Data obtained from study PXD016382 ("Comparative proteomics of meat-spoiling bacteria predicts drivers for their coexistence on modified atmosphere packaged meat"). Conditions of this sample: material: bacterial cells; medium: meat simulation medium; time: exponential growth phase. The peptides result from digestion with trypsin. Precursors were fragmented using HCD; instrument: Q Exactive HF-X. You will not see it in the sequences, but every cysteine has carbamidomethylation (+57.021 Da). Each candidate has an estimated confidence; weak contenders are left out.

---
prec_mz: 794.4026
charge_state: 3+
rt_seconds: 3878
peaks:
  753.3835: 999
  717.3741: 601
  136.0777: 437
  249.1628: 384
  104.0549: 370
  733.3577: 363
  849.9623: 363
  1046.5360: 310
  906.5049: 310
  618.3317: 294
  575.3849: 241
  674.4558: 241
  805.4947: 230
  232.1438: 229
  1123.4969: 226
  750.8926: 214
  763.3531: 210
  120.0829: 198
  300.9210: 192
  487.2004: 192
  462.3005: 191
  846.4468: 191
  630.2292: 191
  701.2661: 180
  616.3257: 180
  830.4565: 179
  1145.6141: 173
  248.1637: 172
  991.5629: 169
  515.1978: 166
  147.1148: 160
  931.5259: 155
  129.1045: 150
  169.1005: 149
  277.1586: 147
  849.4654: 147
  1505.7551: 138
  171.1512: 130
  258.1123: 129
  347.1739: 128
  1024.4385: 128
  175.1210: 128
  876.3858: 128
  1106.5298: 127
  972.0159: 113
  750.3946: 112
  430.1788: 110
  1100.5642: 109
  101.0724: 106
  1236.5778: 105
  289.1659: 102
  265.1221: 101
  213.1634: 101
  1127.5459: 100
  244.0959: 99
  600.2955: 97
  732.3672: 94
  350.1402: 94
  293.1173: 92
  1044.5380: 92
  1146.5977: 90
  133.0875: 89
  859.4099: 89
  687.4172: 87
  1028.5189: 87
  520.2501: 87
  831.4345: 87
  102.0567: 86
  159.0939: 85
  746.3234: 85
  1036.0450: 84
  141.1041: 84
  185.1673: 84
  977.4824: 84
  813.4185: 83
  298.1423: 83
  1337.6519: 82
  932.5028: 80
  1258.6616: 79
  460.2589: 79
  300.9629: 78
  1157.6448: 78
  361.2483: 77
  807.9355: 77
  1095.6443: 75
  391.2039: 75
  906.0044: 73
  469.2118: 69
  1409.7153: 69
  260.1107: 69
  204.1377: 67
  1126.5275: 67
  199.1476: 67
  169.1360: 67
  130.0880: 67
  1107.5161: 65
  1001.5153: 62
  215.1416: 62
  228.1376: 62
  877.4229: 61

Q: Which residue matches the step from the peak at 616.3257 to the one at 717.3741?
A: A residue mass of 101.0477, that of threonine (T), matches the observed gap of 101.0484.

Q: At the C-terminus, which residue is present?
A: R, arginine.

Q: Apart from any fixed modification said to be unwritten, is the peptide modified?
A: No.

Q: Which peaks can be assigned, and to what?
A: y6 at 717.3741 | immonium Y at 136.0777 | immonium M at 104.0549 | y9 at 1046.5360 | b11 at 1123.4969 | immonium F at 120.0829 | y5 at 616.3257 | y7 at 830.4565 | y10 at 1145.6141 | b10 at 1024.4385 | y1 at 175.1210 | y21-18(2+) at 1100.5642 | b12 at 1236.5778 | y2 at 289.1659 | a2 at 265.1221 | b3 at 350.1402 | b2 at 293.1173 | y9-18 at 1028.5189 | immonium E at 102.0567 | y20-18(2+) at 1036.0450 | GAM internal at 260.1107

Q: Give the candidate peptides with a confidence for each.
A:
* YEGFGPNGAMVIVDTLTNNVNR [confident, 99%]

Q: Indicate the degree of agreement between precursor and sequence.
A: Error +15.9 ppm vs. calculated m/z 794.3900.